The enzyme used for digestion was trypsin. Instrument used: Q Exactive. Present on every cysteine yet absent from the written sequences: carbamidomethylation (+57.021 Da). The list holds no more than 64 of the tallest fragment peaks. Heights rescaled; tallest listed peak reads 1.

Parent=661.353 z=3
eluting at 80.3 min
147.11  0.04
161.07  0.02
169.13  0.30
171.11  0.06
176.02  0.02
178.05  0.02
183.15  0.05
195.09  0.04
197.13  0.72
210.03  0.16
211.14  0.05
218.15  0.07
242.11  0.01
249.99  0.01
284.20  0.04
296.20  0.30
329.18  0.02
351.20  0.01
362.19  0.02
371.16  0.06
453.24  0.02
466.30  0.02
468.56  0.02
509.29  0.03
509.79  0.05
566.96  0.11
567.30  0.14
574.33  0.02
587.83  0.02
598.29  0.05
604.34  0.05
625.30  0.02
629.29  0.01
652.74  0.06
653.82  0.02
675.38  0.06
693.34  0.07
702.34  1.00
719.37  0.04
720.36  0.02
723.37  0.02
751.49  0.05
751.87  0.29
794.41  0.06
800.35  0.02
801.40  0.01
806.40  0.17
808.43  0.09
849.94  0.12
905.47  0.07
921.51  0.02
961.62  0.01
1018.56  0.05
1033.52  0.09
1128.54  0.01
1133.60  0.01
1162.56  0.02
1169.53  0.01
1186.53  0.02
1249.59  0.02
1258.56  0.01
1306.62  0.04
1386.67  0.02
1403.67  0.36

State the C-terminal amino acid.
Lysine, symbol K.

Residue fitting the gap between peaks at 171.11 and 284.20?
The two peaks differ by 113.09; this matches leucine or isoleucine (L/I), residue mass 113.08.

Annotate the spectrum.
mz,ion
147.11,y1 +K
218.15,y2 +A
604.34,y5 +EKE
719.37,y6 +D
806.40,y7 +S
905.47,y8 +V
453.24,y8²⁺
1033.52,y10 +GA
1162.56,y11 +E
1249.59,y12 +S
625.30,y12²⁺
1306.62,y13 +G
653.82,y13²⁺
1403.67,y14 +P
702.34,y14²⁺
751.87,y15²⁺ +V
801.40,y16²⁺ +V
849.94,y17²⁺ +P
566.96,y17³⁺
171.11,b2 +LG
284.20,b3 +I
329.18,y3-H2O
1386.67,y14-NH3
693.34,y14-H2O²⁺
169.13,int PV-CO
183.15,int IP-CO
197.13,int PV
211.14,int IP
242.11,int PGS
296.20,int PVV
371.16,int PGSE
567.30,y17³⁺ iso1

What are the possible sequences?
LGIPVVPGSEGAVSDEKEAK - confident, 99%